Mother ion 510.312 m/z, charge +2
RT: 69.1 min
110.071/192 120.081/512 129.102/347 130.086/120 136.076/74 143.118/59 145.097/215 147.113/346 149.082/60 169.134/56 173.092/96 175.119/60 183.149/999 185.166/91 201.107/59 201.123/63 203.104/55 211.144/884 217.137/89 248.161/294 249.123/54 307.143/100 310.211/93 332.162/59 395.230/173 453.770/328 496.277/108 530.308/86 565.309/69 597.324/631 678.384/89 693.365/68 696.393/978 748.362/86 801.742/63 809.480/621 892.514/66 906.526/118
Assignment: LPLVTTFTK (99%)
PTMs: none
Calculated mass: 1018.6063 Da
Matched intensity: 81%
Bond coverage: 8 of 8
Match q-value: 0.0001
Source protein: protein disulfide-isomerase (LOC101261717, A0A3Q7H0A4)
Protein positions: 283-291
Neutral mass: 1018.609 Da
Peak assignments: 147.113 y1 | 248.161 y2 | 395.230 y3 | 496.277 y4 | 597.324 y5 | 696.393 y6 | 809.480 y7 | 906.526 y8 | 453.770 y8^2+ | 211.144 b2 | 129.102 y1-H2O | 130.086 y1-NH3 | 678.384 y6-H2O | 183.149 a2 | 201.123 int. VT | 203.104 int. TT | 249.123 int. TF | 310.211 int. PLV | 120.081 imm(F)

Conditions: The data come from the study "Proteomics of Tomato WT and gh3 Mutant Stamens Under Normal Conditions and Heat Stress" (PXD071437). The sample originates from Solanum lycopersicum. Sample conditions: strain: Micro-Tom; material: stamens from 10 mm floral buds. Cleaved with trypsin. Instrument for these spectra: Q Exactive.